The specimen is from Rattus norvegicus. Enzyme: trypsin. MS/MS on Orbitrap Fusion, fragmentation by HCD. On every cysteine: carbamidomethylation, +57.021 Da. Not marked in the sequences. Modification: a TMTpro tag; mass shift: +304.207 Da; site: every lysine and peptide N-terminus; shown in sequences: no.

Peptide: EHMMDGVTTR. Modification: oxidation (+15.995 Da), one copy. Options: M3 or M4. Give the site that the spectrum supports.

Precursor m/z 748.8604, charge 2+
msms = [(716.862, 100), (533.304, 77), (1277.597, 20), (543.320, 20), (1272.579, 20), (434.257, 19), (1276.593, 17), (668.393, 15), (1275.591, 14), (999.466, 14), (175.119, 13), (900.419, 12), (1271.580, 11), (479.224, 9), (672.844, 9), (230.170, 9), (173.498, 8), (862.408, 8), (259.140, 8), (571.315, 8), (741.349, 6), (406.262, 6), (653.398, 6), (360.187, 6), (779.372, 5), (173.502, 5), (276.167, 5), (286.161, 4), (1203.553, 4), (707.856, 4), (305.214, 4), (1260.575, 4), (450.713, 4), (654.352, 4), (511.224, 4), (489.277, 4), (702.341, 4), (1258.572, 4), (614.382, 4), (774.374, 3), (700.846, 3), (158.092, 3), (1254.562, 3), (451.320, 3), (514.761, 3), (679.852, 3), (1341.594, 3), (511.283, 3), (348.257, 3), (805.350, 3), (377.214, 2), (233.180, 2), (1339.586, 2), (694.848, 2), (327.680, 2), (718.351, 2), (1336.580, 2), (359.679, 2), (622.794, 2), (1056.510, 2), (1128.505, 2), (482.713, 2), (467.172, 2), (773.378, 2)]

The modification is assigned to M3: EHM[+15.9949]MDGVTTR. Ion evidence (b3 at 718.351 and y7 at 779.372) fits M3, not M4.

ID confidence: 0.99
Fragment annotation: y1-NH3 = 158.092; y1 = 175.119; y2-NH3 = 259.140; y2 = 276.167; whole tag = 305.214; y3-NH3 = 360.187; y3 = 377.214; a1 = 406.262; b1 = 434.257; b5++ = 482.713; b6++ = 511.224; y5 = 533.304; a2 = 543.320; b2 = 571.315; b3-CH4SO = 654.352; parent-CH4SO++ = 716.862; b3 = 718.351; y7 = 779.372; y8-CH4SO = 862.408; b5-CH4SO = 900.419; y9-CH4SO = 999.466; b7-CH4SO = 1056.510; b8-H2O = 1203.553